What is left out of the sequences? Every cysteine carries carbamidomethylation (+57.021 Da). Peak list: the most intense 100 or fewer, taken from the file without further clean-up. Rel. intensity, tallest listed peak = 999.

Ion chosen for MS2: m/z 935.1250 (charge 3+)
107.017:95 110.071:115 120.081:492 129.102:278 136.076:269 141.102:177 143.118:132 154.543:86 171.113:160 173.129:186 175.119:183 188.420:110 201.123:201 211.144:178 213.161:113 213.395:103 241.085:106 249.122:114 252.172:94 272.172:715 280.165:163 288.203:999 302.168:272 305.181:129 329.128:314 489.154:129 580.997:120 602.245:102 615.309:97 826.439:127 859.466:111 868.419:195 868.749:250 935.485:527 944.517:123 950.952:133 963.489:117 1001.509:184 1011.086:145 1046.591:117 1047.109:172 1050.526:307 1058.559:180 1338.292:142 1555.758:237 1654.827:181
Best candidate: VTPACCITFVVYENVSHFLYDLR (prob. 0.90)
Formula: C128H191N31O36S2 | Precursor error: +0.8 ppm | Matched intensity: 50% | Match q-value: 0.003 | From protein: Solute carrier family 25 member 32 (Slc25a32, Q8BMG8) | Location: 289-311 | Taxon: Mus musculus | Neutral mass: 2802.353 Da
Matched peaks: 110.071 = imm(H), 120.081 = imm(F), 136.076 = imm(Y), 173.129 = a2, 175.119 = y1, 201.123 = b2, 249.122 = int(TF), 280.165 = b3-18, 288.203 = y2, 329.128 = int(PAC), 602.245 = int(PACCI), 826.439 = y6, 868.419 = y21^3, 868.749 = y21^3 iso1, 963.489 = y7, 1001.509 = y16^2, 1050.526 = y8, 1555.758 = y12, 1654.827 = y13

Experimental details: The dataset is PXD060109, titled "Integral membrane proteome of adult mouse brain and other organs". Biological source: Mus musculus. Experimental condition: genotype: wild type; material: bladder; extract: integral membrane fraction (carbonate-extracted); time: adult. Digestion was done with trypsin.